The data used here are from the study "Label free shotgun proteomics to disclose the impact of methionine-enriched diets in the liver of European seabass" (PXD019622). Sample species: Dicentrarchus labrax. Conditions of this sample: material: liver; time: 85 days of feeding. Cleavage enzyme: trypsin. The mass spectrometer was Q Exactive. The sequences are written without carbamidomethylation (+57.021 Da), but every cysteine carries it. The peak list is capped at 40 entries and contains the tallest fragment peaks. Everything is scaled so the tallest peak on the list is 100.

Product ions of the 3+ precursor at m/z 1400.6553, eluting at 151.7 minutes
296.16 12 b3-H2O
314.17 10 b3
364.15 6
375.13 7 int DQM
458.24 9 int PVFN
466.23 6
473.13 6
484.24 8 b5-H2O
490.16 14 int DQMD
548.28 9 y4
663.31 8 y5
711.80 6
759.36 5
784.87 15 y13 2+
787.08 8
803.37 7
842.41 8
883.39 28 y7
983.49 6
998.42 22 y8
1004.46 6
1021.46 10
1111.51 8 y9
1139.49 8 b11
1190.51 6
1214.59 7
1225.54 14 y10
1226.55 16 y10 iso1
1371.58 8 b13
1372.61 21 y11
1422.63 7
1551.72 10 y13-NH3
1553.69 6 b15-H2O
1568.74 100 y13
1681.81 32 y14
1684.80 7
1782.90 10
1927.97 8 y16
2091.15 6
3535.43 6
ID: EALSTYGSDSQMTSLLDQMDVFVLPVFNIDGYDYTHK (confidence 90%)
Mods: none
Formula: C187H279N43O63S2
Mass error: +1.2 ppm
Bonds covered: 13 of 36
Precursor neutral mass: 4198.944 Da
Order taken from the database: E1-L3, S4-Q11, M12-T13, S14-V21, F22-V23, P25-V26, G31-Y32, Y34-K37